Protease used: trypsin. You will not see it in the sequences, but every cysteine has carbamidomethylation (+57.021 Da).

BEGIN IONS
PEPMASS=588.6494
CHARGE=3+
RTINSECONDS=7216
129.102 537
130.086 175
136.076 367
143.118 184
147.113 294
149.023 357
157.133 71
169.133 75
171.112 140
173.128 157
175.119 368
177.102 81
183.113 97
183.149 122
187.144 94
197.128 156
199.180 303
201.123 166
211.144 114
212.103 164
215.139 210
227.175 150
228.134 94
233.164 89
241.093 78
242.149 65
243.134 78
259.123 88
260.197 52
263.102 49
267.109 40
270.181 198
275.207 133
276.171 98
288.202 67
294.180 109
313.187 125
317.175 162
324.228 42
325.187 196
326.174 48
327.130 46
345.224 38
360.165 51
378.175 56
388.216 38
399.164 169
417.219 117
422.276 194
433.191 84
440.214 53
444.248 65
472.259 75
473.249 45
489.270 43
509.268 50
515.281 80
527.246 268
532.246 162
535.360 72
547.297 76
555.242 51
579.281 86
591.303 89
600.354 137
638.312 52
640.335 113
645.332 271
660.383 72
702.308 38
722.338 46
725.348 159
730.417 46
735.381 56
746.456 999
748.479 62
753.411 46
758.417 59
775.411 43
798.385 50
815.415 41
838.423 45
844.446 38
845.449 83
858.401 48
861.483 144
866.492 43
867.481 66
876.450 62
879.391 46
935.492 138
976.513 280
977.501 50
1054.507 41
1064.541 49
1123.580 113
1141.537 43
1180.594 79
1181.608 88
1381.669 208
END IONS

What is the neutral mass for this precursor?
1762.926 Da, obtained as 3 × (m/z − 1.00728).

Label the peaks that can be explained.
147.113 (y1 +K); 275.207 (y2 +K); 422.276 (y3 +F); 535.360 (y4 +L); 746.456 (y6 +PN); 861.483 (y7 +D); 976.513 (y8 +D); 1123.580 (y9 +F); 1180.594 (y10 +G); 1381.669 (y13 +GGS); 270.181 (b3 +VGI); 130.086 (y1-NH3); 129.102 (a2); 228.134 (int IGG); 325.187 (int PNL); 327.130 (int DPN); 440.214 (int DPNL); 472.259 (int PNLF); 600.354 (int PNLFK)

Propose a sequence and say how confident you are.
VGIIGGSGFDDPNLFKK (confidence 99%)